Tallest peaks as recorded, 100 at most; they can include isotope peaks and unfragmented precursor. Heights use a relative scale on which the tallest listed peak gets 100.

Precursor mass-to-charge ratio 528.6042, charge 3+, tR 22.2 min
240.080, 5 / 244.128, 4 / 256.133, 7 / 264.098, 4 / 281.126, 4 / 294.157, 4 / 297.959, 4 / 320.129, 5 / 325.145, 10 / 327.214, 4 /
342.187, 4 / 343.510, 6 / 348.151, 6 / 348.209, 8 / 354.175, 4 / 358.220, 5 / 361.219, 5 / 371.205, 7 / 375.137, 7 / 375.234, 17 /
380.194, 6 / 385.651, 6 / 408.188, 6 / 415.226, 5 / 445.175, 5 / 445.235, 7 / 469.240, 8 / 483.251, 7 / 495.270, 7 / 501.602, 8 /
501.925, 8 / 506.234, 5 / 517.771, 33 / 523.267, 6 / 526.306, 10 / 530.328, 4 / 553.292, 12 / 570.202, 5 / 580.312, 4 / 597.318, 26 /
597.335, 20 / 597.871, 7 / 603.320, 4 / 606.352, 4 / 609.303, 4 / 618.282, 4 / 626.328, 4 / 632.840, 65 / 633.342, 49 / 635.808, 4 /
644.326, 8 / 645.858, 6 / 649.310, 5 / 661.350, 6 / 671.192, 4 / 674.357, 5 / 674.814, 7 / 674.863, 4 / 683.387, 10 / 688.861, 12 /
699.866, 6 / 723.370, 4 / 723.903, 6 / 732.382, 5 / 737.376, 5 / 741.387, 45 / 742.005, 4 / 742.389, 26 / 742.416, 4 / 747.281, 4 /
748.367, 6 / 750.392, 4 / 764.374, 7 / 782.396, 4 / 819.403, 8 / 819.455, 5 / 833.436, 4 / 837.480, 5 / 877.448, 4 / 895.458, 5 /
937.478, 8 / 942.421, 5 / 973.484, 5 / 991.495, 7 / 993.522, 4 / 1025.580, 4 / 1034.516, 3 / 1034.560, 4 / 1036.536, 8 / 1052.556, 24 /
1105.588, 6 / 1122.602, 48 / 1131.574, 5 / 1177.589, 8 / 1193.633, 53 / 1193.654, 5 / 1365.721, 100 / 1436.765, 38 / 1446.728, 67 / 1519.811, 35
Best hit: M(+15.99)ATAAAPGRPGPDSLR 98%
Modifications: oxidation on M1
Molecular formula: C65H110N22O22S
Calculated monoisotopic mass: 1582.7886 Da
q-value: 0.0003
Peak labels:
244.128 → internal ATA
294.157 → y5(2+)
320.129 → b3
371.205 → y7(2+)
375.234 → y3
469.240 → y9-17(2+)
517.771 → y10-17(2+)
553.292 → y11-17(2+)
597.318 → y12(2+)
626.328 → y6-18
632.840 → y13(2+)
633.342 → y13(2+) 13C
644.326 → y6
674.357 → y14-18(2+)
674.863 → y14-18(2+) 13C
723.370 → y7-18
741.387 → y7
742.389 → y7 13C
937.478 → y9-17
1034.516 → y10-17
1105.588 → y11-17
1122.602 → y11
1193.633 → y12
1365.721 → y14
1436.765 → y15

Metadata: Protease: trypsin. The instrument in this experiment was timsTOF Pro.